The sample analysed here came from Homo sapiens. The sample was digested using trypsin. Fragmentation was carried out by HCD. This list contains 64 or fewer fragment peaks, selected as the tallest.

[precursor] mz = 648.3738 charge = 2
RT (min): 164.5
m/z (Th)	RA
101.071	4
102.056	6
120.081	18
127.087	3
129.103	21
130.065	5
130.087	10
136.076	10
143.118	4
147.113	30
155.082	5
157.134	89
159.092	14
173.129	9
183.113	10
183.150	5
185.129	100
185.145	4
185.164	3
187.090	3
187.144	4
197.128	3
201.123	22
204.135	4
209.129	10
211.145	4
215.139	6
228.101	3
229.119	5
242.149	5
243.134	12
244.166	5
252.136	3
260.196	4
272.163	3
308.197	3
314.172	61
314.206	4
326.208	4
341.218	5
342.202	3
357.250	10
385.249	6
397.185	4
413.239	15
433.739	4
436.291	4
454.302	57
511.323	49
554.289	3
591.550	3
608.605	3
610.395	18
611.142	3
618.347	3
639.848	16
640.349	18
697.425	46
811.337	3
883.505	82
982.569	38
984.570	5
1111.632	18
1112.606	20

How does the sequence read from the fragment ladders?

Charge 2+ and m/z 648.3738 put the neutral mass of the precursor at 1294.733 Da.

y series, read from the C-terminus, starting from water plus a proton (19.018):
y1 147.113: +128.095 = K
y2 260.196: +113.083 = L/I
y3 357.250: +97.054 = P
y4 454.302: +97.052 = P
y5 511.323: +57.021 = G
y6 610.395: +99.072 = V
y7 697.425: +87.030 = S
y8 883.505: +186.080 = W
y9 982.569: +99.064 = V
What is left from the last y ion to MH+: 313.17 = a gap (residues unknown)

b series, N-terminal end first, starting from the mass of a proton (1.007):
b2 185.129: +184.122 = possibly A + L/I
b3 314.172: +129.043 = E
b4 413.239: +99.067 = V

Sequence with mass gaps: (184.122 Da)EVWSVGPPLK. Read L as L or I.

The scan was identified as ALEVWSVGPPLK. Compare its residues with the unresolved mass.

184.122: AL, 184.121 by calculation
The whole peptide comes to 1294.729 Da, against 1294.733 measured.

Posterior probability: 99%
Marked peaks:
ion	m/z
b2	185.129
a2	157.134
y8	883.505
b3	314.172
y4	454.302
y5	511.323
y7	697.425
y9	982.569
y1	147.113
int(EV-CO)	201.123
y1-H2O	129.103
y6	610.395
b4	413.239
immonium W	159.092
int(LE)	243.134
y3	357.250
y1-NH3	130.087
immonium E	102.056
int(LE-CO)	215.139
int(GP)	155.082
int(EV)	229.119
int(PL-CO)	183.150
y2	260.196
int(PL)	211.145
y8-NH3²⁺	433.739
y4-H2O	436.291
int(GP-CO)	127.087
int(PPL)	308.197
int(LEV)	342.202
int(GPP)	252.136